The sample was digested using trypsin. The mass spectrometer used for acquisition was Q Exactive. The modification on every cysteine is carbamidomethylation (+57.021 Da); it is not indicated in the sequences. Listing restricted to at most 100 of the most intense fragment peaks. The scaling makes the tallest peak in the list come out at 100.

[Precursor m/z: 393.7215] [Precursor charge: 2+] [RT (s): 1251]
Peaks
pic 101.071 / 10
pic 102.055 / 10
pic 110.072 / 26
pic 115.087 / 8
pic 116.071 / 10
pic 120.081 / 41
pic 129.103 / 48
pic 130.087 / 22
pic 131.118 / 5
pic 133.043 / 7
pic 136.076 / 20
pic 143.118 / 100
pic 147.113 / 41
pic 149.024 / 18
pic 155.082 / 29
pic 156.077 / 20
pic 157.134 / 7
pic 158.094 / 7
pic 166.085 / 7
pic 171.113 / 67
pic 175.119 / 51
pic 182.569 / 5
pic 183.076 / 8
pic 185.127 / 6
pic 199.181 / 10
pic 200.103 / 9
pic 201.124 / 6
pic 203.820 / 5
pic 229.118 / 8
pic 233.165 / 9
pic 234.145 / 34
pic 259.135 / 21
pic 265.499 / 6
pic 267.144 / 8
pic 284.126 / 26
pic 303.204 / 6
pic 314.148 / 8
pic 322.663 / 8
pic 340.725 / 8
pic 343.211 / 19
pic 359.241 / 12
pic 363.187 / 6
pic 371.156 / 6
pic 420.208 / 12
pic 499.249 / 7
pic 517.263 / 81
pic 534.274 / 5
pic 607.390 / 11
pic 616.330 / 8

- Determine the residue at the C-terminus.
  Lysine, written K.

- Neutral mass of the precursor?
  With 1.00728 as the proton mass, (m/z − 1.00728) × 2 = 785.428 Da.

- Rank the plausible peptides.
  GLVPGESK
Confidence in the match: 99%

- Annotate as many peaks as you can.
  Imm-E (102.055), y1-H2O (129.103), y1-NH3 (130.087), a2 (143.118), y1 (147.113), int(PG) (155.082), b2 (171.113), y2 (234.145), y5^2 (259.135), int(PGE) (284.126), y3 (363.187), int(PGES) (371.156), y4 (420.208), y5-H2O (499.249), y5 (517.263), y6 (616.330)

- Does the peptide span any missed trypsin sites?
  No missed cleavages.

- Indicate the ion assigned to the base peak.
  At m/z 143.118: a2, corresponding to the first 2 residues (GL), charge 1+, minus CO.